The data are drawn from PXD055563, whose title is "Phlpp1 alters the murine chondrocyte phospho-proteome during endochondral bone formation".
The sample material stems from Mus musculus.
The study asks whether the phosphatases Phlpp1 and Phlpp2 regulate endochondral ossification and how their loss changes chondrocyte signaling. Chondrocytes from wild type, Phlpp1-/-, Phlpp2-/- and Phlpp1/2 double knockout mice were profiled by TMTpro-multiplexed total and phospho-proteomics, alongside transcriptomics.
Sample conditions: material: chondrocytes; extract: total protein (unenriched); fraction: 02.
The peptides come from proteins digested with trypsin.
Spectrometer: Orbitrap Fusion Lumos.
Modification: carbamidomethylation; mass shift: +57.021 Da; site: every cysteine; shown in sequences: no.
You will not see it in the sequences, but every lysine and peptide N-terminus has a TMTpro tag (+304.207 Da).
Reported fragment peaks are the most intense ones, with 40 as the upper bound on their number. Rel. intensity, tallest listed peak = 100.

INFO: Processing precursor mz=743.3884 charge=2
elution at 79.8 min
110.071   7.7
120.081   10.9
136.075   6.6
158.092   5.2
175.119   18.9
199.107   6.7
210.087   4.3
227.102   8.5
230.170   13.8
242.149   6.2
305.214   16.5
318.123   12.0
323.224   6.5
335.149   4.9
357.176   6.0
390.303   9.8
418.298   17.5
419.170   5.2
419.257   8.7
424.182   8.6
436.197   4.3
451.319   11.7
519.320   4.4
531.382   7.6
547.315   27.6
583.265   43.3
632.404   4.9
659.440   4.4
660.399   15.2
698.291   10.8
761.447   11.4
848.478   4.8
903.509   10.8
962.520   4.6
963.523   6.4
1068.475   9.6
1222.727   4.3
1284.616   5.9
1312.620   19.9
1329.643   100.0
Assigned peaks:
| m/z | ion |
|---|---|
| 120.081 | F immonium |
| 158.092 | y(1)-NH3 |
| 175.119 | y(1) |
| 305.214 | whole tag |
| 318.123 | y(2)-NH3 |
| 335.149 | y(2) |
| 390.303 | a(1) |
| 418.298 | b(1) |
| 419.170 | y(3)-NH3 |
| 436.197 | y(3) |
| 531.382 | b(2) |
| 583.265 | y(4) |
| 659.440 | b(3) |
| 698.291 | y(5) |
| 903.509 | b(5) |
| 1068.475 | y(8) |
Ranking: {"ILQEDFTCR": "99%"}
Modifications: only the fixed ones; Monoisotopic mass: 1484.7618 Da; Cleavages seen: 8 of 8; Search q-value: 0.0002; Protein: Prolow-density lipoprotein receptor-related protein 1 (Lrp1, Q91ZX7); Protein positions: 2511-2519; Precursor neutral mass: 1484.762 Da; Order taken from the database: none